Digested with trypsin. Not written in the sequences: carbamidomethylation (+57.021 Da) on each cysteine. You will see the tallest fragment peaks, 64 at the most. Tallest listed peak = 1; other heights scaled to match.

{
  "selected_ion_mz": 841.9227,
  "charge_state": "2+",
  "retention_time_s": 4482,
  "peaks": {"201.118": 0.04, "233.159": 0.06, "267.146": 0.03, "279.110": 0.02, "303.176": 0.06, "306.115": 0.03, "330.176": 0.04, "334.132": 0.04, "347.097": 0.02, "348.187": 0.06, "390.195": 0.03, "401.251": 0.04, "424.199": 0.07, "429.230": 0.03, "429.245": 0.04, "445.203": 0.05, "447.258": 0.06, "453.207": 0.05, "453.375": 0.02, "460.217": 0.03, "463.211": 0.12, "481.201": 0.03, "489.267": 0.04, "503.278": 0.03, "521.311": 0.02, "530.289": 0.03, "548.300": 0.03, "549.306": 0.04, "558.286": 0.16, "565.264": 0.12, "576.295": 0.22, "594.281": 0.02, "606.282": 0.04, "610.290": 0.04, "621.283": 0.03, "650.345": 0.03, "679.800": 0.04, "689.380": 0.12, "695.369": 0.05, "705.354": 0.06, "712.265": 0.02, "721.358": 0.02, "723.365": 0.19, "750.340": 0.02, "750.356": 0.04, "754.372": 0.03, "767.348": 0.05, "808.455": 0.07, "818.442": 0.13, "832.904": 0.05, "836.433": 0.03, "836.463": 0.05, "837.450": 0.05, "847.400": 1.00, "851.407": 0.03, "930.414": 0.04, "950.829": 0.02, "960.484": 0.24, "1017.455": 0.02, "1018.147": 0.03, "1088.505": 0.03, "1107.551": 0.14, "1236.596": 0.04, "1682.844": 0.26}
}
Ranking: unknown